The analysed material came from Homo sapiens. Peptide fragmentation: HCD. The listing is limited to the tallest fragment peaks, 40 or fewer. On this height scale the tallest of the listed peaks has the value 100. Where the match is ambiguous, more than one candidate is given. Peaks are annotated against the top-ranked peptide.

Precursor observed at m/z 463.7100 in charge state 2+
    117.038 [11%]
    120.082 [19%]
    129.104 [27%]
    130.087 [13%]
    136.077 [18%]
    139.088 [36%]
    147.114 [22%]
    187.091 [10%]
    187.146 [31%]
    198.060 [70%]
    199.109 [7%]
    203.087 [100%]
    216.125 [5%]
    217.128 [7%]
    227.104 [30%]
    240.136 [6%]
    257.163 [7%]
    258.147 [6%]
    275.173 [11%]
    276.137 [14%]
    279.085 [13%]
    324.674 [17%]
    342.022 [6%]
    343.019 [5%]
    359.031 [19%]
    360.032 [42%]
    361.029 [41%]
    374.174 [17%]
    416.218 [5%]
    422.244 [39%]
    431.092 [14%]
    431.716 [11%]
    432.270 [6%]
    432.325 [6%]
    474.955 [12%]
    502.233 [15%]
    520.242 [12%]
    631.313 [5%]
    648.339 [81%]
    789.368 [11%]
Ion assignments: 147.114 (y_1+ +K); 275.173 (y_2+ +Q); 422.244 (y_3+ +F); 648.339 (y_5+ +PE); 324.674 (y_5++); 279.085 (b_2+ +M[Oxidation]M); 129.104 (y_1-H2O+); 130.087 (y_1-NH3+); 257.163 (y_2-H2O+); 258.147 (y_2-NH3+); 631.313 (y_5-NH3+); 431.716 (p-CH4SO++); 374.174 (internal PEF); 502.233 (internal PEFQ); 120.082 (imm(F))
Best match: M[Oxidation]MPEFQK, probability 50% / MM[Oxidation]PEFQK, probability 35%